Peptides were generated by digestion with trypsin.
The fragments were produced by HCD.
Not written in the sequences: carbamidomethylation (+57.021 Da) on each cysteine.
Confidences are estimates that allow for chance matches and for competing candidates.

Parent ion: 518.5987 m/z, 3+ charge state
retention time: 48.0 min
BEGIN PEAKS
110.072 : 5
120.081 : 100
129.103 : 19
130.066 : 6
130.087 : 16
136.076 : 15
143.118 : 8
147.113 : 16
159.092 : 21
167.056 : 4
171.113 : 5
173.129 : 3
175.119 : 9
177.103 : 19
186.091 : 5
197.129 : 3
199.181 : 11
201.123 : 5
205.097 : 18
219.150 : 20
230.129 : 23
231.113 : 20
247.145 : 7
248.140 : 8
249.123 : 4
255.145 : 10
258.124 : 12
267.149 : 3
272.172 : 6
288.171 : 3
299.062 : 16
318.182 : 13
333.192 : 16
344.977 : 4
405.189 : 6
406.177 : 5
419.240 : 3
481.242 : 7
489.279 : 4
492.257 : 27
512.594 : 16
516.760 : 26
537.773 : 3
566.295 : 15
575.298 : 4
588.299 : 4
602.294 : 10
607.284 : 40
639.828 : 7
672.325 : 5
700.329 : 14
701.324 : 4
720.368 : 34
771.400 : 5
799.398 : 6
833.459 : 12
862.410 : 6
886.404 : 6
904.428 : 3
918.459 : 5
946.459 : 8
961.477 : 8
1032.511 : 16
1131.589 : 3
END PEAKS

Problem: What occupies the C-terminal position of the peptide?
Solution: Lysine (K)

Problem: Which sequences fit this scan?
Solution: QFFVAVDREEWK, 0.99

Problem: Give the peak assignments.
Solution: 147.113 is y1, 333.192 is y2, 862.410 is y6, 961.477 is y7, 481.242 is y7(2+), 1032.511 is y8, 516.760 is y8(2+), 1131.589 is y9, 566.295 is y9(2+), 639.828 is y10(2+), 129.103 is y1-H2O, 130.087 is y1-NH3, 258.124 is b2-H2O, 405.189 is b3-H2O, 406.177 is b3-NH3, 575.298 is b5-H2O, 537.773 is b9-H2O(2+), 602.294 is b10-H2O(2+), 248.140 is a2, 512.594 is precursor-H2O(3+), 143.118 is internal VA-CO, 171.113 is internal VA, 219.150 is internal FV-CO, 247.145 is internal FV, 318.182 is internal FVA, 120.081 is imm. F, 159.092 is imm. W

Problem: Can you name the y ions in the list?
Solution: y1, y2, y6, y7, y8, y9 and y10.

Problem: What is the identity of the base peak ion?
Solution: The signal at m/z 120.081 corresponds to imm. F, namely the immonium ion of phenylalanine.